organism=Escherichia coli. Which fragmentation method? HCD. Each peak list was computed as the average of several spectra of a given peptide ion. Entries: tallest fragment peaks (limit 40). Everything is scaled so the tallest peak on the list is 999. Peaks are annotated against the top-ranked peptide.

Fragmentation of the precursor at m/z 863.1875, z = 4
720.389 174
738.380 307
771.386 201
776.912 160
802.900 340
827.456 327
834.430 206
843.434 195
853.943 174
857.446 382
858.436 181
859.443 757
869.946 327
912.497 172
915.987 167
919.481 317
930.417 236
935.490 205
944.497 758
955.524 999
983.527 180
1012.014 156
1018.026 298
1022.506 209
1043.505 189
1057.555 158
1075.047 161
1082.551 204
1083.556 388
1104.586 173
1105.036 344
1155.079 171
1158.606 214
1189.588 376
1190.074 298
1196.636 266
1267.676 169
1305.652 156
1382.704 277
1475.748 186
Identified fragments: 834.430 y15^2, 869.946 y16^2, 919.481 y17^2, 930.417 b9, 1012.014 y19^2, 1043.505 b10
Rank 1: SVANSQDIDLVVDANAVAYNSSDVKDITADVLK
Reliability: 0.55
Lower-ranked matches: SVANSQDIDLVVN(+0.98)ANAVAYNSSDVKDITADVLK - 0.05